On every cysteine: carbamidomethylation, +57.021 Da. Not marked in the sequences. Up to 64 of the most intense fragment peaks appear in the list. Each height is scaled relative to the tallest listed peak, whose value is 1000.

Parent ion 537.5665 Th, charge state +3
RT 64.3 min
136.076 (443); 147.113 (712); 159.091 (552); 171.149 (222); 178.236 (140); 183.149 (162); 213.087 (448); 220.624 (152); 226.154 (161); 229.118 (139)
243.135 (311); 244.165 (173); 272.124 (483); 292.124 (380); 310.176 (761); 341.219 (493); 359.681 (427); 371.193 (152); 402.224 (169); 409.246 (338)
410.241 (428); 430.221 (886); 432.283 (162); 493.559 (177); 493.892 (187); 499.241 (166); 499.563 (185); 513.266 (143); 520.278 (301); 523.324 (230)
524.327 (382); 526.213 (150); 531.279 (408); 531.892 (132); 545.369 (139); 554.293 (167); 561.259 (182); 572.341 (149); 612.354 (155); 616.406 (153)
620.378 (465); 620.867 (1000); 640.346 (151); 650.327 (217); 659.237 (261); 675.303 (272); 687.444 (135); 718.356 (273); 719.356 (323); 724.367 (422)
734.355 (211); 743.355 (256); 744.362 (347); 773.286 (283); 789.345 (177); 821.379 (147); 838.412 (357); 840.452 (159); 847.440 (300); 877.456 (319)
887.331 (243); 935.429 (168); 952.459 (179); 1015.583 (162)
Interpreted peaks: imm(Y) (136.076); y1 (147.113); imm(W) (159.091); y2 (310.176); y3 (409.246); b4-H3PO4 (430.221); y4-H2O (520.278); precursor-NH3(3+) (531.892); b5-H3PO4 (561.259); b5 (659.237); b6-H3PO4 (675.303); y5 (724.367); b6 (773.286); b7-H3PO4 (789.345); y6-NH3 (821.379); y6 (838.412); b7 (887.331); y7-NH3 (935.429); y7 (952.459)
Rank 1: GRS(+79.97)FMNNWEVYK
ID confidence: confident
Monoisotopic mass: 1609.6749 Da
Share of listed intensity explained: 37%
Cleavages seen: 6 of 11
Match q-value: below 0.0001
From protein: ATP-dependent 6-phosphofructokinase, muscle type (Pfkm, P47857)
Protein positions: 375-386
Species: Mus musculus
Neutral mass: 1609.678 Da
Residues the ladder does not order: G1-M5, W8-E9

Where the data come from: Sample organism: Mus musculus. The sample was digested using trypsin. For these measurements the instrument was Orbitrap Fusion Lumos and fragmentation was done by HCD.